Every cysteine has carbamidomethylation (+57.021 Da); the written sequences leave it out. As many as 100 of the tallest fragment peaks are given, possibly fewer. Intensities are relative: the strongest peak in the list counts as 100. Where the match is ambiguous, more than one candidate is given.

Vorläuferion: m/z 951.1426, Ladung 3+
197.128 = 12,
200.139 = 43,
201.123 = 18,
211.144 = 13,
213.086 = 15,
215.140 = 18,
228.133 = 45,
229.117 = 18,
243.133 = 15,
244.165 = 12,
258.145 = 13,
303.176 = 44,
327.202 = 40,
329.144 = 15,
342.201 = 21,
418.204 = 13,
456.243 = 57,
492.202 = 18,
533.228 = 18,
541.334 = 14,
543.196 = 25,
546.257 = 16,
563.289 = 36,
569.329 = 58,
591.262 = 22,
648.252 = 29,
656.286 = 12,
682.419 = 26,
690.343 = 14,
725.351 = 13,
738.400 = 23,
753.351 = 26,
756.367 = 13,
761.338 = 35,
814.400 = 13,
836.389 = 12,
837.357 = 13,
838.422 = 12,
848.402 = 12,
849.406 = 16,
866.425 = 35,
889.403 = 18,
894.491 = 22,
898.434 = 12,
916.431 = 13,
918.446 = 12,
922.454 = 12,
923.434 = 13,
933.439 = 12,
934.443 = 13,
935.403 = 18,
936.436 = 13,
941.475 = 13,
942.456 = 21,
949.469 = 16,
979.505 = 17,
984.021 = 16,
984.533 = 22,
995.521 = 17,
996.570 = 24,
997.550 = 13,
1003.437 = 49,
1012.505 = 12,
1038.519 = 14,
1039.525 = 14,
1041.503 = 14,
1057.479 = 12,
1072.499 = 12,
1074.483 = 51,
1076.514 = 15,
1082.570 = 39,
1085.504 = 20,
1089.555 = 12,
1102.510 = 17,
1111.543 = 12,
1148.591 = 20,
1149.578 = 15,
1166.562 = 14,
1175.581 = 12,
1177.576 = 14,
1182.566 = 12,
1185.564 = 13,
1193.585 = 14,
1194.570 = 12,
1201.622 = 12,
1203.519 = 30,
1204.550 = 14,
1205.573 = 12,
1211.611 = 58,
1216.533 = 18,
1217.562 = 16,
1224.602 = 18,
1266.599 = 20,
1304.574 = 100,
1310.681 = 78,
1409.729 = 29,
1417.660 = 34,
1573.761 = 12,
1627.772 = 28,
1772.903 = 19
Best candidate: NLVEIIPDSENPLITEANQLDDDQR
Confidence in the match: 90%
Monoisotopic mass: 2850.3883 Da
Explained intensity: 38%
Bond coverage: 18 of 24
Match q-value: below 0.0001
Neutral mass: 2850.406 Da
Annotation:
a2: 200.139
b2: 228.133
y2: 303.176
b3: 327.202
internal LVE: 342.201
y3: 418.204
b4: 456.243
y4: 533.228
a5: 541.334
b5: 569.329
y5: 648.252
b6: 682.419
y6: 761.338
y14²⁺: 814.400
y7: 889.403
b8: 894.491
y8: 1003.437
y9: 1074.483
y19²⁺: 1085.504
y10: 1203.519
b11: 1224.602
y11: 1304.574
y12: 1417.660
y14: 1627.772

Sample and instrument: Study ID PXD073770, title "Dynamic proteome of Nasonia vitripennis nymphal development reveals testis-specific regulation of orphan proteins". The sample was sourced from Nasonia vitripennis. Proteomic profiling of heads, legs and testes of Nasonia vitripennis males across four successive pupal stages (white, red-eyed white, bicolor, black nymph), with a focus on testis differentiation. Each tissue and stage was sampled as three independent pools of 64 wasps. The peptides come from proteins digested with trypsin. Data were collected on Q Exactive HF.